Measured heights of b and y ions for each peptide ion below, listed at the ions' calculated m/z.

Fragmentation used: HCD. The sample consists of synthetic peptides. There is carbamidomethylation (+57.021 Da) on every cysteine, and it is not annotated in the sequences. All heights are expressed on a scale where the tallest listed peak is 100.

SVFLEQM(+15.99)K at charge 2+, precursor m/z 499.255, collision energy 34
[
Peak: 147.11 / 37 <y1>
Peak: 187.11 / 98 <b2>
Peak: 294.15 / 43 <y2>
Peak: 332.67 / 3 <y5^2+>
Peak: 334.18 / 37 <b3>
Peak: 406.20 / 8 <y6^2+>
Peak: 422.21 / 25 <y3>
Peak: 447.26 / 7 <b4>
Peak: 551.25 / 84 <y4>
Peak: 664.33 / 62 <y5>
Peak: 811.40 / 100 <y6>
]

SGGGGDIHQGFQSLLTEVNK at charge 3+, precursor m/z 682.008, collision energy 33
[
Peak: 145.06 / 10 <b2>
Peak: 147.11 / 41 <y1>
Peak: 202.08 / 5 <b3>
Peak: 261.16 / 11 <y2>
Peak: 316.13 / 2 <b5>
Peak: 360.22 / 5 <y3>
Peak: 431.15 / 10 <b6>
Peak: 489.27 / 6 <y4>
Peak: 590.31 / 9 <y5>
Peak: 614.77 / 3 <b13^2+>
Peak: 682.36 / 100 <y12^2+>
Peak: 703.40 / 13 <y6>
Peak: 816.48 / 4 <y7>
Peak: 893.46 / 3 <y16^2+>
Peak: 903.51 / 6 <y8>
Peak: 950.48 / 3 <y18^2+>
Peak: 1013.44 / 5 <b11>
Peak: 1235.66 / 5 <y11>
]

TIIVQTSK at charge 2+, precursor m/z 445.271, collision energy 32
[
Peak: 147.11 / 8 <y1>
Peak: 215.14 / 39 <b2>
Peak: 234.14 / 8 <y2>
Peak: 328.22 / 3 <b3>
Peak: 335.19 / 28 <y3>
Peak: 463.25 / 22 <y4>
Peak: 562.32 / 37 <y5>
Peak: 675.40 / 100 <y6>
Peak: 788.49 / 2 <y7>
]

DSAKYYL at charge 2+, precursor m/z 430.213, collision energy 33
[
Peak: 132.10 / 100 <y1>
Peak: 203.07 / 32 <b2>
Peak: 274.10 / 3 <b3>
Peak: 295.17 / 21 <y2>
Peak: 402.20 / 17 <b4>
Peak: 458.23 / 6 <y3>
Peak: 565.26 / 48 <b5>
Peak: 586.32 / 18 <y4>
Peak: 657.36 / 21 <y5>
Peak: 728.33 / 15 <b6>
Peak: 744.39 / 2 <y6>
]

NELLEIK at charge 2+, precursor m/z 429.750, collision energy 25
[
Peak: 147.11 / 20 <y1>
Peak: 244.09 / 50 <b2>
Peak: 260.20 / 50 <y2>
Peak: 308.21 / 3 <y5^2+>
Peak: 357.18 / 18 <b3>
Peak: 389.24 / 28 <y3>
Peak: 470.26 / 3 <b4>
Peak: 502.32 / 90 <y4>
Peak: 599.30 / 2 <b5>
Peak: 615.41 / 100 <y5>
Peak: 744.45 / 13 <y6>
]

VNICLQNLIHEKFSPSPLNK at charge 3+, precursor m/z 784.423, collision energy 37
[
Peak: 147.11 / 13 <y1>
Peak: 214.12 / 100 <b2>
Peak: 261.16 / 29 <y2>
Peak: 327.20 / 17 <b3>
Peak: 374.24 / 6 <y3>
Peak: 471.29 / 40 <y4>
Peak: 487.23 / 5 <b4>
Peak: 558.32 / 4 <y5>
Peak: 642.34 / 10 <y11^2+>
Peak: 655.38 / 24 <y6>
Peak: 742.41 / 22 <y7>
Peak: 812.45 / 8 <y14^2+>
Peak: 876.48 / 3 <y15^2+>
Peak: 889.48 / 13 <y8>
Peak: 933.02 / 7 <y16^2+>
Peak: 1013.03 / 9 <y17^2+>
Peak: 1017.57 / 12 <y9>
Peak: 1146.62 / 12 <y10>
Peak: 1283.67 / 28 <y11>
Peak: 1396.76 / 13 <y12>
Peak: 1509.84 / 2 <y13>
]

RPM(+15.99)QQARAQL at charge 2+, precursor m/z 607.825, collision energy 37
[
Peak: 132.10 / 44 <y1>
Peak: 254.16 / 72 <b2>
Peak: 260.16 / 36 <y2>
Peak: 364.68 / 16 <b6^2+>
Peak: 401.20 / 16 <b3>
Peak: 442.73 / 72 <b7^2+>
Peak: 478.25 / 20 <b8^2+>
Peak: 529.26 / 28 <b4>
Peak: 529.77 / 16 <y9^2+>
Peak: 542.28 / 76 <b9^2+>
Peak: 558.34 / 64 <y5>
Peak: 657.31 / 52 <b5>
Peak: 686.39 / 56 <y6>
Peak: 728.35 / 40 <b6>
Peak: 814.45 / 100 <y7>
Peak: 961.49 / 16 <y8>
Peak: 1058.54 / 24 <y9>
]

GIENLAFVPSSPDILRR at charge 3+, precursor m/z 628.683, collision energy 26
[
Peak: 171.11 / 11 <b2>
Peak: 175.12 / 2 <y1>
Peak: 300.16 / 3 <b3>
Peak: 414.20 / 4 <b4>
Peak: 520.80 / 34 <y9^2+>
Peak: 527.28 / 7 <b5>
Peak: 557.39 / 4 <y4>
Peak: 570.33 / 22 <y10^2+>
Peak: 598.32 / 3 <b6>
Peak: 643.86 / 61 <y11^2+>
Peak: 679.38 / 100 <y12^2+>
Peak: 735.92 / 17 <y13^2+>
Peak: 792.95 / 26 <y14^2+>
Peak: 857.47 / 22 <y15^2+>
Peak: 1040.58 / 3 <y9>
]

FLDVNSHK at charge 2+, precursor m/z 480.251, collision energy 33
[
Peak: 147.11 / 6 <y1>
Peak: 261.16 / 20 <b2>
Peak: 284.17 / 19 <y2>
Peak: 371.20 / 13 <y3>
Peak: 406.72 / 10 <y7^2+>
Peak: 485.25 / 19 <y4>
Peak: 584.32 / 19 <y5>
Peak: 699.34 / 100 <y6>
Peak: 812.43 / 28 <y7>
]

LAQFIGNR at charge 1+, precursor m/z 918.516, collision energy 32
[
Peak: 175.12 / 61 <y1>
Peak: 185.13 / 10 <b2>
Peak: 313.19 / 100 <b3>
Peak: 346.18 / 16 <y3>
Peak: 459.27 / 17 <y4>
Peak: 460.26 / 81 <b4>
Peak: 573.34 / 17 <b5>
Peak: 606.34 / 15 <y5>
Peak: 734.39 / 7 <y6>
Peak: 805.43 / 6 <y7>
]

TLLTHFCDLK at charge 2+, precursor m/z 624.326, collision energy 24
[
Peak: 147.11 / 19 <y1>
Peak: 215.14 / 64 <b2>
Peak: 260.20 / 98 <y2>
Peak: 328.22 / 18 <b3>
Peak: 375.22 / 3 <y3>
Peak: 410.19 / 7 <y6^2+>
Peak: 429.27 / 11 <b4>
Peak: 460.72 / 18 <y7^2+>
Peak: 517.26 / 80 <y8^2+>
Peak: 535.25 / 11 <y4>
Peak: 566.33 / 10 <b5>
Peak: 573.80 / 16 <y9^2+>
Peak: 682.32 / 28 <y5>
Peak: 713.40 / 12 <b6>
Peak: 819.38 / 43 <y6>
Peak: 873.43 / 3 <b7>
Peak: 920.43 / 73 <y7>
Peak: 988.46 / 100 <b8>
Peak: 1033.51 / 64 <y8>
Peak: 1101.54 / 22 <b9>
]

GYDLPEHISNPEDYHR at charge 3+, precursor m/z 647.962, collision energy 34
[
Peak: 175.12 / 41 <y1>
Peak: 221.09 / 51 <b2>
Peak: 238.12 / 2 <y3^2+>
Peak: 312.18 / 8 <y2>
Peak: 336.12 / 88 <b3>
Peak: 408.69 / 28 <y6^2+>
Peak: 449.20 / 1 <b4>
Peak: 465.71 / 2 <y7^2+>
Peak: 475.24 / 49 <y3>
Peak: 546.26 / 5 <b5>
Peak: 565.76 / 2 <y9^2+>
Peak: 590.27 / 36 <y4>
Peak: 634.29 / 32 <y10^2+>
Peak: 698.82 / 4 <y11^2+>
Peak: 719.31 / 20 <y5>
Peak: 747.34 / 47 <y12^2+>
Peak: 803.88 / 10 <y13^2+>
Peak: 812.36 / 4 <b7>
Peak: 816.36 / 82 <y6>
Peak: 861.40 / 11 <y14^2+>
Peak: 925.44 / 4 <b8>
Peak: 930.41 / 23 <y7>
Peak: 1012.47 / 3 <b9>
Peak: 1017.44 / 100 <y8>
Peak: 1126.52 / 9 <b10>
Peak: 1130.52 / 36 <y9>
Peak: 1267.58 / 13 <y10>
Peak: 1396.62 / 6 <y11>
Peak: 1493.68 / 3 <y12>
]

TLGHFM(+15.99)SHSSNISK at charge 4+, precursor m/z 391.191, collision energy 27
[
Peak: 147.11 / 26 <y1>
Peak: 215.14 / 11 <b2>
Peak: 234.14 / 34 <y2>
Peak: 318.17 / 2 <y6^2+>
Peak: 347.23 / 6 <y3>
Peak: 385.18 / 1 <y10^3+>
Peak: 386.70 / 7 <y7^2+>
Peak: 409.22 / 4 <b4>
Peak: 430.22 / 5 <y8^2+>
Peak: 430.87 / 45 <y11^3+>
Peak: 449.88 / 100 <y12^3+>
Peak: 461.27 / 7 <y4>
Peak: 464.21 / 2 <b8^2+>
Peak: 487.57 / 49 <y13^3+>
Peak: 503.73 / 7 <y9^2+>
Peak: 548.30 / 15 <y5>
Peak: 551.24 / 3 <b10^2+>
Peak: 577.27 / 45 <y10^2+>
Peak: 608.26 / 7 <b11^2+>
Peak: 635.34 / 31 <y6>
Peak: 645.80 / 8 <y11^2+>
Peak: 674.31 / 12 <y12^2+>
Peak: 772.39 / 2 <y7>
Peak: 859.43 / 7 <y8>
]